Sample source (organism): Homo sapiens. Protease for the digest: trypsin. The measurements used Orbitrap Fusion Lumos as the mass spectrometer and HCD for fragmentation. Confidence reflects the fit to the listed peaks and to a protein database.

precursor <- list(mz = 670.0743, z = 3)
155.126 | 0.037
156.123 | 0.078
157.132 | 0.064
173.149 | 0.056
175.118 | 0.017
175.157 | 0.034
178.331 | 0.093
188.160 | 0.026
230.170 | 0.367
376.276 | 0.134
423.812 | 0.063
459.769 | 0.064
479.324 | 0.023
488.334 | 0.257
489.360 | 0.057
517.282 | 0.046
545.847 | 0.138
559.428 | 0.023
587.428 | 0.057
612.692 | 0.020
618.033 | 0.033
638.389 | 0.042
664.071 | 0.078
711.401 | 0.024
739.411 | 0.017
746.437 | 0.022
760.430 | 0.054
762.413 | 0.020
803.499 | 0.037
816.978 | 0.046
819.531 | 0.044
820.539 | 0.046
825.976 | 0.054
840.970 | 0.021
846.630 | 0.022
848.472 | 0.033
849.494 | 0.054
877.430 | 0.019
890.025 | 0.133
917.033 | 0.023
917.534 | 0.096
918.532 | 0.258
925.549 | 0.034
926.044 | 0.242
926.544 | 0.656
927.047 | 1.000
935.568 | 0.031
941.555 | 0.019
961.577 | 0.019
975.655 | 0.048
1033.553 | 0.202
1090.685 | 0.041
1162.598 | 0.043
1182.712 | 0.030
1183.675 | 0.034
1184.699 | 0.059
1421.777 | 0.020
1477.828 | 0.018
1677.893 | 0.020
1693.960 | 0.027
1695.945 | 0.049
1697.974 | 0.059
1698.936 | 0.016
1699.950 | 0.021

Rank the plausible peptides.
[TMT6plex]-K[TMT6plex]SEDDEK[TMT6plex]LK[TMT6plex] [firm, 99%]

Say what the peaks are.
  230.170 intact tag
  918.532 b4+
  488.334 y4++
  1033.553 b5+
  545.847 y5++
  376.276 y1+
  664.071 precursor-H2O+++
  459.769 b4++
  423.812 y3++
  489.360 y2+
  587.428 b1+
  760.430 b7++
  975.655 y4+
  517.282 b5++
  816.978 b8++
  1162.598 b6+
  1090.685 y5+
  803.499 b3+
  711.401 y8++
  559.428 a1+
  479.324 y4-H2O++
  1421.777 y8+

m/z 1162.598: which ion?
Ion: b6+. m/z: 1162.598. Corresponds to the first 6 residues (KSEDDE), charge 1+.

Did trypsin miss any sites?
Missed sites: 2, after K1 and K7.